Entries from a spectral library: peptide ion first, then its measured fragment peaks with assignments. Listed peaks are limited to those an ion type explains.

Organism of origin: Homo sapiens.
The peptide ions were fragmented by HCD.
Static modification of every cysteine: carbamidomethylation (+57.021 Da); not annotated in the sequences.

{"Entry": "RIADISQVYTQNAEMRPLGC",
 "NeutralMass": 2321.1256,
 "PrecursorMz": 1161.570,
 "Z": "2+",
 "peakList": {"183.149": [7, "int PL-CO"], "211.144": [5, "int PL"], "236.070": [9, "y2"], "268.166": [4, "int PLG"], "270.193": [4, "b2"], "341.229": [5, "b3"], "439.229": [21, "b4-NH3"], "446.206": [28, "y4"], "456.256": [100, "b4"], "552.316": [5, "b5-NH3"], "569.341": [6, "b5"], "585.282": [8, "y5-NH3"], "730.878": [4, "b13 2+"], "731.380": [4, "b13 2+ isotope"], "733.348": [42, "y6"], "784.431": [6, "b7"], "855.503": [4, "a8"], "866.470": [4, "b8-NH3"], "883.499": [10, "b8"], "930.458": [3, "b16-NH3 2+"], "938.969": [25, "b16 2+"], "1018.569": [3, "a9"], "1046.563": [9, "b9"], "1047.472": [4, "y9"], "1072.548": [10, "b19 2+"], "1147.605": [4, "b10"], "1152.562": [12, "precursor-H2O 2+"], "1153.058": [63, "precursor-NH3 2+"], "1175.527": [4, "y10"], "1275.661": [5, "b11"], "1276.572": [4, "y11"], "1389.715": [5, "b12"], "1439.643": [10, "y12"], "1460.743": [4, "b13"], "1538.712": [6, "y13"], "1572.763": [4, "b14-NH3"], "1589.792": [20, "b14"], "1720.822": [4, "b15"], "1753.795": [8, "y15"], "1859.901": [6, "b16-NH3"], "1866.884": [36, "y16"]}}
Match probability: 99%

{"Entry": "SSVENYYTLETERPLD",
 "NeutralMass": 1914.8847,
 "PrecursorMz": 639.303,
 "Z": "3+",
 "peakList": {"134.045": [12, "y1"], "136.076": [43, "immonium Y"], "147.077": [11, "a2"], "175.072": [17, "b2"], "187.144": [10, "int TL-CO"], "211.144": [5, "int PL"], "215.139": [9, "int TL"], "229.118": [6, "y2-H2O"], "243.134": [12, "int LE"], "256.130": [20, "b3-H2O"], "344.182": [25, "y3"], "365.692": [8, "y6 2+"], "403.183": [8, "b4"], "477.747": [11, "y8-H2O 2+"], "486.755": [6, "y8 2+"], "500.203": [5, "b5-NH3"], "500.284": [20, "y4"], "517.229": [7, "b5"], "629.326": [36, "y5"], "662.281": [7, "b6-H2O"], "663.268": [15, "b6-NH3"], "680.289": [22, "b6"], "730.374": [100, "y6"], "748.353": [5, "y12-H2O 2+"], "812.882": [6, "y13-H2O 2+"], "813.379": [12, "y13-NH3 2+"], "841.407": [22, "y7-H2O"], "843.355": [10, "b7"], "859.416": [79, "y7"], "862.418": [6, "y14-H2O 2+"], "926.392": [21, "b8-H2O"], "944.403": [13, "b8"], "954.483": [9, "y8-H2O"], "972.502": [27, "y8"], "1039.470": [9, "b9-H2O"], "1055.538": [10, "y9-H2O"], "1073.547": [19, "y9"], "1236.617": [5, "y10"]}}
Match probability: 99%

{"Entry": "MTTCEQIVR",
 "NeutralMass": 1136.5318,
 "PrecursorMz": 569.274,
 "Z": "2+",
 "peakList": {"133.043": [7, "immonium C(cam)"], "158.093": [8, "y1-NH3"], "175.109": [8, "int TT-CO"], "175.119": [50, "y1"], "185.092": [6, "int TT-H2O"], "203.102": [5, "int TT"], "205.101": [29, "a2"], "213.161": [4, "int IV"], "215.085": [17, "b2-H2O"], "233.096": [14, "b2"], "242.150": [4, "int QI"], "257.162": [3, "y2-NH3"], "258.109": [3, "int EQ"], "262.086": [11, "int TC"], "274.188": [15, "y2"], "290.081": [4, "int CE"], "316.133": [11, "b3-H2O"], "387.272": [15, "y3"], "391.128": [3, "int TCE"], "402.705": [10, "y6 2+"], "418.139": [7, "int CEQ"], "453.230": [4, "y7 2+"], "498.302": [5, "y4-NH3"], "515.330": [32, "y4"], "519.187": [7, "int TCEQ"], "531.224": [4, "int CEQI"], "626.363": [8, "y5-H2O"], "627.346": [4, "y5-NH3"], "644.373": [55, "y5"], "787.375": [4, "y6-NH3"], "804.404": [76, "y6"], "887.444": [5, "y7-H2O"], "905.452": [100, "y7"], "988.484": [6, "y8-H2O"], "1006.499": [50, "y8"]}}
Match probability: 99%

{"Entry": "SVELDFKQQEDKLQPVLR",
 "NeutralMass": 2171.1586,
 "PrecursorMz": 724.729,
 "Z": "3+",
 "peakList": {"120.082": [9, "immonium F"], "159.114": [100, "a2"], "175.120": [23, "y1"], "187.108": [39, "b2"], "197.130": [7, "int PV"], "201.124": [5, "int VE-CO"], "229.119": [5, "int VE"], "276.172": [8, "int FK"], "288.204": [5, "y2"], "316.152": [19, "b3"], "340.153": [11, "int ELD-H2O"], "358.163": [6, "int ELD"], "427.286": [4, "y7 2+"], "467.301": [4, "y4-NH3"], "484.326": [79, "y4"], "595.360": [11, "y5-NH3"], "612.385": [32, "y5"], "668.376": [7, "y11-H2O 2+"], "668.871": [12, "y11-NH3 2+"], "741.431": [11, "y12 2+"], "814.962": [21, "y13 2+"], "853.566": [24, "y7"], "872.478": [20, "y14 2+"], "929.021": [12, "y15 2+"], "968.595": [15, "y8"], "984.541": [9, "y16-H2O 2+"], "985.036": [13, "y16-NH3 2+"], "993.541": [18, "y16 2+"], "1097.643": [11, "y9"], "1208.672": [4, "y10-NH3"], "1225.696": [11, "y10"], "1336.734": [7, "y11-NH3"], "1353.757": [6, "y11"]}}
Match probability: 99%

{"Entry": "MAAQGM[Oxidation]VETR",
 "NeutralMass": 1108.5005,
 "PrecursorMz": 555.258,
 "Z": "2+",
 "peakList": {"143.083": [5, "int AA"], "158.094": [5, "y1-NH3"], "175.090": [85, "a2"], "175.119": [39, "y1"], "200.103": [18, "int AQ"], "203.085": [74, "b2"], "259.142": [5, "y2-NH3"], "271.142": [5, "int AAQ"], "274.122": [33, "b3"], "276.167": [45, "y2"], "405.210": [21, "y3"], "409.695": [20, "y7-H2O 2+"], "504.277": [21, "y4"], "587.316": [10, "y5-CH4SO"], "644.336": [100, "y6-CH4SO"], "651.312": [9, "y5"], "708.335": [92, "y6"], "772.395": [48, "y7-CH4SO"], "819.367": [18, "y7-NH3"], "836.394": [33, "y7"], "843.432": [84, "y8-CH4SO"], "907.431": [34, "y8"], "914.470": [43, "y9-CH4SO"], "978.466": [15, "y9"]}}
Match probability: 99%